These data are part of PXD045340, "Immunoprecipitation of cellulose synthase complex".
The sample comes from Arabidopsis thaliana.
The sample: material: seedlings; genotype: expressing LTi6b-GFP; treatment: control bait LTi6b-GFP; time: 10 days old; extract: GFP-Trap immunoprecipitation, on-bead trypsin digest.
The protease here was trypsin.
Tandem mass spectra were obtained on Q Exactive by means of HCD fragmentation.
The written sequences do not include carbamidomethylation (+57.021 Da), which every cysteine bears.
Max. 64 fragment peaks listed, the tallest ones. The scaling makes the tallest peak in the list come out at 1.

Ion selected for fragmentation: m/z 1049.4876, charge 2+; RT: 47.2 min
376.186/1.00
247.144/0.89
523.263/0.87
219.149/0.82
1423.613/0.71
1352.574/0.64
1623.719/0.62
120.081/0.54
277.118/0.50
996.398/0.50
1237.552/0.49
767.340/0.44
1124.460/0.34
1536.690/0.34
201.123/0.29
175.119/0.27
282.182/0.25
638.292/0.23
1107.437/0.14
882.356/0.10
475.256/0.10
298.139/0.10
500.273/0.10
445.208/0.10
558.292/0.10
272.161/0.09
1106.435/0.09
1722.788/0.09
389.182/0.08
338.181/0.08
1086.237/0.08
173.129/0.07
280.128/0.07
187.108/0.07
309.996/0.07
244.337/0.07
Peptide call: VFEVSLADLQNDEDNAYR
Probability correct: 99%
Mods: none; Formula: C90H136N24O34; Theoretical neutral mass: 2096.9651 Da; Precursor mass error: -2.1 ppm; Bond coverage: 15 of 17; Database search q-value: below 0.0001; From protein: Small ribosomal subunit protein eS1y (RPS3AB, Q42262); Position in protein: 65-82; Species: Arabidopsis thaliana; Order taken from the database: V1-F2, N15-A16
Annotated peaks:
  175.119 y1+
  338.181 y2+
  523.263 y4+
  638.292 y5+
  767.340 y6+
  882.356 y7+
  996.398 y8+
  1124.460 y9+
  1237.552 y10+
  1352.574 y11+
  1423.613 y12+
  1536.690 y13+
  1623.719 y14+
  1722.788 y15+
  247.144 b2+
  376.186 b3+
  475.256 b4+
  1106.435 y9-H2O+
  1107.437 y9-NH3+
  219.149 a2+
  173.129 int. SL-CO
  187.108 int. VS
  201.123 int. SL
  272.161 int. SLA
  277.118 int. FE
  120.081 imm. F